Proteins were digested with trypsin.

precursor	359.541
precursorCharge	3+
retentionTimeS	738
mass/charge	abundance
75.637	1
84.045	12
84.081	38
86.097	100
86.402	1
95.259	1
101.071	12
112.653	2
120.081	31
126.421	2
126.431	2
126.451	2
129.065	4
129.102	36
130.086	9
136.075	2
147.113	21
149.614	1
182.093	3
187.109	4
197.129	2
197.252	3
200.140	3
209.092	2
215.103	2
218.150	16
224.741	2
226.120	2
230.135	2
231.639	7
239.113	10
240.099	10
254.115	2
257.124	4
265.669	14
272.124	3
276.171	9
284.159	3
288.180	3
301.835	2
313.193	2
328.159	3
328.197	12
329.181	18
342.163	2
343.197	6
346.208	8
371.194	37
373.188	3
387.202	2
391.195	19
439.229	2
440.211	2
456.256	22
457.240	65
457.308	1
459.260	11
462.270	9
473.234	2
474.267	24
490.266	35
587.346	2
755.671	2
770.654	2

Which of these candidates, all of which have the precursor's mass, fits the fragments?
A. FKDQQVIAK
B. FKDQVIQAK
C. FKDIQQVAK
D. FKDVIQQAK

Choose D, FKDVIQQAK. The b and y ions that match come to 4 for A, 5 for B, 4 for C and 8 for D.

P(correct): 99%
Matched peaks: {"imm(Q-NH3)": 84.045, "imm(K-NH3)": 84.081, "imm(L/I)": 86.097, "imm(Q)": 101.071, "imm(F)": 120.081, "y1-H2O": 129.102, "y1-NH3": 130.086, "y1": 147.113, "int. DV-CO": 187.109, "y2-H2O": 200.140, "int. DV": 215.103, "y2": 218.150, "int. QQ": 257.124, "b2": 276.171, "int. QQA": 328.159, "y3-H2O": 328.197, "y3-NH3": 329.181, "int. KDV": 343.197, "y3": 346.208, "b3-H2O": 373.188, "b3": 391.195, "y4-H2O": 456.256, "y4-NH3": 457.240, "a4": 462.270, "b4-NH3": 473.234, "y4": 474.267, "b4": 490.266, "y5": 587.346}